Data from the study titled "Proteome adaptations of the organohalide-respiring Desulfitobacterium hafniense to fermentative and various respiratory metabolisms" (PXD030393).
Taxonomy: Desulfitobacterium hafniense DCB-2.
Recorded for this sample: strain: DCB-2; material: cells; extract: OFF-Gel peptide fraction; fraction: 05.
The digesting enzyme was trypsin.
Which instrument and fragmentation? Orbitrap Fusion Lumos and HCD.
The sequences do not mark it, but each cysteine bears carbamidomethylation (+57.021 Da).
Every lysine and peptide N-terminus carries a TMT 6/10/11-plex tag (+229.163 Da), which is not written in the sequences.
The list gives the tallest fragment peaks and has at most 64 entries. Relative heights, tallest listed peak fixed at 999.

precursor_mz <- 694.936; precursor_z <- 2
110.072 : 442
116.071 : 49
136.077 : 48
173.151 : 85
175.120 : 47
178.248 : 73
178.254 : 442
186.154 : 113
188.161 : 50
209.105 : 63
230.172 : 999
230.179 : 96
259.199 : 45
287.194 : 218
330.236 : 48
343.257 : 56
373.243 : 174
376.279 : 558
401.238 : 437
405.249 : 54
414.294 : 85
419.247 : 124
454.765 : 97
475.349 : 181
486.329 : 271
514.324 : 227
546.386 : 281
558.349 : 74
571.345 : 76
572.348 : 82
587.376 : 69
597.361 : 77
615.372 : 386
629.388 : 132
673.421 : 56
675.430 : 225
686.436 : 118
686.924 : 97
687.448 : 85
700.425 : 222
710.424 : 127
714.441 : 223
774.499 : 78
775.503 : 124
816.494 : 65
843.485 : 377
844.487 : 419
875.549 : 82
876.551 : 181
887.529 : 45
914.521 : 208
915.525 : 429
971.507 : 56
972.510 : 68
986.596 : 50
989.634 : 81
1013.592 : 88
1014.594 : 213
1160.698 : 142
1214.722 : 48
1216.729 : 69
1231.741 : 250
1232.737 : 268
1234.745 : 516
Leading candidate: GNLTVEAVK
Posterior probability: 99%
Could also be: none
Modified residues: only the fixed ones
Theoretical neutral mass: 1387.8441 Da
Share of listed intensity explained: 46%
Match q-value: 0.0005
Observed mass: 1387.857 Da
Order not fixed by the main ion series: none
Fragment assignments: 230.172 -> intact tag, 259.199 -> a1, 287.194 -> b1, 373.243 -> a2, 376.279 -> y1, 401.238 -> b2, 475.349 -> y2, 486.329 -> a3, 514.324 -> b3, 546.386 -> y3, 587.376 -> a4, 597.361 -> b4-H2O, 615.372 -> b4, 675.430 -> y4, 714.441 -> b5, 774.499 -> y5, 843.485 -> b6, 875.549 -> y6, 914.521 -> b7, 1013.592 -> b8